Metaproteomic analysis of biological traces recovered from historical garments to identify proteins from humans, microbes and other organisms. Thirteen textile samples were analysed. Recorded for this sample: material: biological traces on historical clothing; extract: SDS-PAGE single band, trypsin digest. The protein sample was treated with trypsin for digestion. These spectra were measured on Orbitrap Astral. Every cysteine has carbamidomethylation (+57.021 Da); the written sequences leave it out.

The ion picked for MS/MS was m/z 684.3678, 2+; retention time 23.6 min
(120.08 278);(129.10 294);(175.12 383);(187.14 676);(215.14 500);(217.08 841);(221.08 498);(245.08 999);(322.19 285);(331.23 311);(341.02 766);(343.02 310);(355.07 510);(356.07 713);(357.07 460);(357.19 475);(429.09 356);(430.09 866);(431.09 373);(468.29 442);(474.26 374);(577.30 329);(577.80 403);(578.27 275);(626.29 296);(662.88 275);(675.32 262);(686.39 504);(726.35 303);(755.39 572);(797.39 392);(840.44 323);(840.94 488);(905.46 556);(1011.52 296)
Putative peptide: TLAATLAHDVAER
Confidence in the match: almost certain, 99%
Molecular formula: C58H98N18O20 | Calculated mass: 1366.7205 Da | Bonds covered: 6 of 12 | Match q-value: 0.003 | Neutral mass: 1366.721 Da
Annotation:
y1: 175.12
a2: 187.14
b2: 215.14
int(LAH): 322.19
y3-H2O: 357.19
y4: 474.26
y11^2+: 577.30
y11^2+ iso1: 577.80
y6: 726.35
y7: 797.39
y9: 1011.52